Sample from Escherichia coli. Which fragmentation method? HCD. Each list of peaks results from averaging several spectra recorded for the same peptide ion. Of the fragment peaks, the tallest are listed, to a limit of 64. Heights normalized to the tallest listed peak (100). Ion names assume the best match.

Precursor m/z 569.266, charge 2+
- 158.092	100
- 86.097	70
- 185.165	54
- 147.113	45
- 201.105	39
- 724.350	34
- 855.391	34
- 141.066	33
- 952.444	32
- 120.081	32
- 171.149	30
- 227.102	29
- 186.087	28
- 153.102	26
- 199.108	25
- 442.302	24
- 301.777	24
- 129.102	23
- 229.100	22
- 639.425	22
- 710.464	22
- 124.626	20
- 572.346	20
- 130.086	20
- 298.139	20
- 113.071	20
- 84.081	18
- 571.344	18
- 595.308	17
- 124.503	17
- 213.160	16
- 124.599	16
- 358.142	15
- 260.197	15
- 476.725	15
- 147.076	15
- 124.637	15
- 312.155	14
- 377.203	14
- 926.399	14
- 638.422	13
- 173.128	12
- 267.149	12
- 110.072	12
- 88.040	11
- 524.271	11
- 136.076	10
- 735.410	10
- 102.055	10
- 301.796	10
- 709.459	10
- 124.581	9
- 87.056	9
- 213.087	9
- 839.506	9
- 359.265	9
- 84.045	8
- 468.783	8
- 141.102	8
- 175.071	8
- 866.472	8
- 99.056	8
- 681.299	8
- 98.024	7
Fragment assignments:
84.045  imm. E-H2O
84.081  imm. K-NH3
87.056  a_1
102.055  imm. E
120.081  imm. F
129.102  y_1-H2O
130.086  y_1-NH3
147.113  y_1
158.092  a_2
186.087  b_2
358.142  int(PME)
377.203  y_3
476.725  y_8++
524.271  y_4
595.308  y_5
724.350  y_6
855.391  y_7
952.444  y_8
Peptide: NAPMEAFTEK 0.99
Theoretical neutral mass: 1136.5172 Da
Matched intensity: 36%
Bond coverage: 7 of 9
Source protein: NADPH:quinone oxidoreductase MdaB (mdaB, P0AEY5)
Position in protein: 126-135
Species: Escherichia coli